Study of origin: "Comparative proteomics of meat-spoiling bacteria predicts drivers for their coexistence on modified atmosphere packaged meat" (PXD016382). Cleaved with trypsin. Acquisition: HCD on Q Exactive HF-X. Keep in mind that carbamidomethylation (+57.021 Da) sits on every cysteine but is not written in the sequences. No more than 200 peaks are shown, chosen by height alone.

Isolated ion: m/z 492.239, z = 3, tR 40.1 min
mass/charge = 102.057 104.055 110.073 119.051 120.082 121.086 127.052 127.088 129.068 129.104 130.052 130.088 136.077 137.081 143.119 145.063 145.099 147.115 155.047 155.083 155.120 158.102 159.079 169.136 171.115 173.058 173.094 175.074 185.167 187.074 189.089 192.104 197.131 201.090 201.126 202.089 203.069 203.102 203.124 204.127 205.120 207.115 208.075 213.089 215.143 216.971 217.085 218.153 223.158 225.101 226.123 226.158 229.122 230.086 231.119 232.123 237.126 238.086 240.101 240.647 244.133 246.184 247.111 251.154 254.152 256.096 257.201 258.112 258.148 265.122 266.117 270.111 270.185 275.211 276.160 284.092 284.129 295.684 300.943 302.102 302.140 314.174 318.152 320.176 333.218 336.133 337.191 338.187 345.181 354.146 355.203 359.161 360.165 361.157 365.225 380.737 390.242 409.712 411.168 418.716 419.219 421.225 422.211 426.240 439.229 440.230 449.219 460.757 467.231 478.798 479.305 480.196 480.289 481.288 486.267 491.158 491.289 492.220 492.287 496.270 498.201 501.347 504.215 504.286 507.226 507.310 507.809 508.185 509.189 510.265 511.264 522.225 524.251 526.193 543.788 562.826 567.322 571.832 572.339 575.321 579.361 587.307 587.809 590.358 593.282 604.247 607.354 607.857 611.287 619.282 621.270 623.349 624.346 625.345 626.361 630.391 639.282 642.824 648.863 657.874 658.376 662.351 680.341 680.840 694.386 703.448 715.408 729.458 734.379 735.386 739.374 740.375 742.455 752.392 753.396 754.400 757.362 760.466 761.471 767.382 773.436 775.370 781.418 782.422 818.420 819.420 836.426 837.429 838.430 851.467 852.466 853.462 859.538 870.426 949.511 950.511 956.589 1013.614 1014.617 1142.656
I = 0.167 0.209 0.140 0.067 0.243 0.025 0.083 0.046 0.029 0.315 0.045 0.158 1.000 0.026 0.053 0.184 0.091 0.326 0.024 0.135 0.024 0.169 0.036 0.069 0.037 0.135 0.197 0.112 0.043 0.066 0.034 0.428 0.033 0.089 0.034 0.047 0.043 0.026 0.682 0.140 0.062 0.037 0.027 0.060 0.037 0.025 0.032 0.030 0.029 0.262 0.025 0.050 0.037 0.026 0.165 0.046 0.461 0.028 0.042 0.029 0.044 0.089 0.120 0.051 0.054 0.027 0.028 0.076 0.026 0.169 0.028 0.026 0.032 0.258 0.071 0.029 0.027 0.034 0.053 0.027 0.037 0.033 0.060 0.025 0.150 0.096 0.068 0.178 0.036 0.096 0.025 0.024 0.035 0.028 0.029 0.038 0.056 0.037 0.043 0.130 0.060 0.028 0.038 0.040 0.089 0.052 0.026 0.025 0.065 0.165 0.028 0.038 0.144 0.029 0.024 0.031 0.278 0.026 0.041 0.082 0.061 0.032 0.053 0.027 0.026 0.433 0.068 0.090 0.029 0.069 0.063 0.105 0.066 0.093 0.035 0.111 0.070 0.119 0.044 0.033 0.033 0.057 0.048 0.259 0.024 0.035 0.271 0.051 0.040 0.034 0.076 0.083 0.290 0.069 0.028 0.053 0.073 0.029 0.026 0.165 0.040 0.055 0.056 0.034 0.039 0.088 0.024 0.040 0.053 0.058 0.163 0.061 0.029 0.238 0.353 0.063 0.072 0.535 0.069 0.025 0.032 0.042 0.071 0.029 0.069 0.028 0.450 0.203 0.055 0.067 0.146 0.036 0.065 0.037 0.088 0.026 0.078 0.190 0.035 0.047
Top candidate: N(deam)GESHLPDGSFSVK
Certainty: secure, 99%
Theoretical neutral mass: 1473.6736 Da
Explained intensity: 29%
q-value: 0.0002
Protein's organism: Carnobacterium maltaromaticum
Neutral mass: 1473.695 Da
Order not fixed by the main ion series: none
Ions assigned:
y(1)	147.115
y(2)	246.184
y(3)	333.218
y(4)	480.289
y(4)(2+)	240.647
y(5)	567.322
y(6)	624.346
y(7)	739.374
y(8)	836.426
y(8)(2+)	418.716
y(9)	949.511
y(10)(2+)	543.788
y(11)(2+)	587.307
y(13)(2+)	680.341
b(2)	173.058
b(3)	302.102
b(5)	526.193
b(6)	639.282
y(1)-H2O	129.104
y(1)-NH3	130.088
y(8)-H2O	818.420
y(8)-H2O(2+)	409.712
y(12)-H2O(2+)	642.824
b(2)-H2O	155.047
b(3)-H2O	284.092
b(5)-H2O	508.185
b(6)-H2O	621.270
a(2)	145.063
a(5)	498.201
a(6)	611.287
int. PDG	270.111
int. SHL-H2O	320.176
int. ESH-H2O	336.133
int. SHL	338.187
int. ESH	354.146
int. GESH	411.168
int. ESHL	467.231
int. PDGSF	504.215
immonium E	102.057
immonium H	110.073
immonium F	120.082
immonium F isotope	121.086
y(8)(2+) isotope	419.219
y(4) isotope	481.288
b(5)-H2O isotope	509.189
y(11)(2+) isotope	587.809
y(6) isotope	625.345
y(13)(2+) isotope	680.840
y(7) isotope	740.375
y(8)-H2O isotope	819.420
y(8) isotope	837.429
y(8) 2nd isotope	838.430
y(9) isotope	950.511